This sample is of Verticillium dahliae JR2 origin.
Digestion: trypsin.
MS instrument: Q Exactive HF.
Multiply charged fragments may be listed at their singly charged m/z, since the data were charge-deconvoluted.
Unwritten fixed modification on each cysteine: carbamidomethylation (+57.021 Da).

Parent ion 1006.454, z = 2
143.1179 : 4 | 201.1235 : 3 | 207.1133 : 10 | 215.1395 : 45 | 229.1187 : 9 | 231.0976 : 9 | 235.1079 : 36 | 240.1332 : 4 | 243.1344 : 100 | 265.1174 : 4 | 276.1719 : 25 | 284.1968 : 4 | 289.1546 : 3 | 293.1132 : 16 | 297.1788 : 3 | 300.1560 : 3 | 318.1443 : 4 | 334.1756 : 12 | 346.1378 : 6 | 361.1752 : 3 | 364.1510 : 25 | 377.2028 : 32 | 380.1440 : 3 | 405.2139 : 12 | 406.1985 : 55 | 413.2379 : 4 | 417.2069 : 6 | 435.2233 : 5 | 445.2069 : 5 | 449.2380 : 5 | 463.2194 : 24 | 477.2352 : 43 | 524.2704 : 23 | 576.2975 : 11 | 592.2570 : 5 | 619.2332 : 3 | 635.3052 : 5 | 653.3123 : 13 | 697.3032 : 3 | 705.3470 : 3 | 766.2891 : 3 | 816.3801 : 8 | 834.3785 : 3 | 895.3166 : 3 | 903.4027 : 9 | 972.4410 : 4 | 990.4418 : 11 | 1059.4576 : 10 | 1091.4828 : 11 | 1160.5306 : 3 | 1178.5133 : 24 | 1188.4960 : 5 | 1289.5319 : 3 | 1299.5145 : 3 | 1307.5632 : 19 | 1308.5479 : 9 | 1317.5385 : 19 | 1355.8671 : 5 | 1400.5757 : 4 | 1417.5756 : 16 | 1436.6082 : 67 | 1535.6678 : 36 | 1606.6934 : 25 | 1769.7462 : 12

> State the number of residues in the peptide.
Length: 17 residues.

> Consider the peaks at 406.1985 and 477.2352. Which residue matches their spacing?
Here the gap is 71.0367, a match for alanine (A) with its residue mass of 71.0371.

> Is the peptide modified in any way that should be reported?
No reportable modification.

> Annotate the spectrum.
243.1344: b2
1436.6082: y12
406.1985: b3
215.1395: a2
477.2352: b4
1535.6678: y13
235.1079: internal YA
377.2028: y3
364.1510: internal EYA
276.1719: internal FK
1606.6934: y14
463.2194: internal EYAV
1178.5133: y10
524.2704: y4
1307.5632: y11
293.1132: internal EY
653.3123: y5
334.1756: internal YAV
405.2139: internal EFK
1769.7462: y15
576.2975: b5
1091.4828: y9
990.4418: y8
207.1133: internal YA-CO
229.1187: internal VE
231.0976: y2-H2O
903.4027: y7
816.3801: y6
346.1378: internal EYA-H2O
449.2380: a4
635.3052: y5-H2O
265.1174: internal EY-CO
972.4410: y8-H2O
1289.5319: y11-H2O
300.1560: internal AVE
705.3470: b6
1160.5306: y10-H2O
380.1440: internal SYE
201.1235: internal VE-CO
834.3785: b7

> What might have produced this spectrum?
IEYAVEESTSSYEFKET - 99%